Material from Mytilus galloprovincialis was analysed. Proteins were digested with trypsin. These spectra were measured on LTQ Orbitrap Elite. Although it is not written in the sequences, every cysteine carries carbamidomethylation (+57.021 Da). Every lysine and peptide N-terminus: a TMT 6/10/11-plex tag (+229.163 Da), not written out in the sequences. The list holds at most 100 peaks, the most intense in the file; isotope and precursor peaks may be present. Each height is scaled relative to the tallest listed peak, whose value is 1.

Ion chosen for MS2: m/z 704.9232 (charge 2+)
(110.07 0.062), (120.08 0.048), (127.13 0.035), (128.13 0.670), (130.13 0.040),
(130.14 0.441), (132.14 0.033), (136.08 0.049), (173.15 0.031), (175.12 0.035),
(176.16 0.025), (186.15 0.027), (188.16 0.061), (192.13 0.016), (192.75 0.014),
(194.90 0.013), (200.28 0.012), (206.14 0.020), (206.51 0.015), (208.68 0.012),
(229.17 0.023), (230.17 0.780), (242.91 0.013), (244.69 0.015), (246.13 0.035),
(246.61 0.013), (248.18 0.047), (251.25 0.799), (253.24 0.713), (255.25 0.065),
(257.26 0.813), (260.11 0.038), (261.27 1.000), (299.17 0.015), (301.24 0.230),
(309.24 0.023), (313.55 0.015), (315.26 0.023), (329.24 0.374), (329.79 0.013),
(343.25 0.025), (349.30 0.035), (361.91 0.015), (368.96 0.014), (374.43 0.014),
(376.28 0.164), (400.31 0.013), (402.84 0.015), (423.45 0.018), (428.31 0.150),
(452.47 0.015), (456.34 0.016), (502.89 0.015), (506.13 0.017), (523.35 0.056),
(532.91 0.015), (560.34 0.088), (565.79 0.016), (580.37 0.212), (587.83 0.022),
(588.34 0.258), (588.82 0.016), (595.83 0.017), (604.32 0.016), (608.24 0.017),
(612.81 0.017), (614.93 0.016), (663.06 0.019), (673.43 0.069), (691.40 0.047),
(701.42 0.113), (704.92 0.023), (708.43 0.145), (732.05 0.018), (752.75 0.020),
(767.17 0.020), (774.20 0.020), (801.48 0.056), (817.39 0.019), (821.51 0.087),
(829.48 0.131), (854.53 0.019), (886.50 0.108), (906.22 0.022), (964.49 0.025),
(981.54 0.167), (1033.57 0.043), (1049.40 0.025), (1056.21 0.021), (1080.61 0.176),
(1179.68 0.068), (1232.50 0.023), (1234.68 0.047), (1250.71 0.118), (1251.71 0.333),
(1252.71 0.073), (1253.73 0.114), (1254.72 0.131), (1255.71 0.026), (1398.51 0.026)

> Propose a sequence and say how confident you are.
VVCLQGFK
Estimated confidence: 99%
Not ruled out: none

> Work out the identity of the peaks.
376.28 y1+, 523.35 y2+, 580.37 y3+, 708.43 y4+, 821.51 y5+, 981.54 y6+, 1080.61 y7+, 329.24 b1+, 428.31 b2+, 588.34 b3+, 701.42 b4+, 829.48 b5+, 886.50 b6+, 1033.57 b7+, 691.40 y4-NH3+, 301.24 a1+, 400.31 a2+, 560.34 a3+, 673.43 a4+, 801.48 a5+, 704.92 parent++, 299.17 int(LQG), 120.08 immonium F, 230.17 intact tag, 127.13 reporter ion, 128.13 reporter ion, 130.13 reporter ion, 130.14 reporter ion

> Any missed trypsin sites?
Missed sites: 0.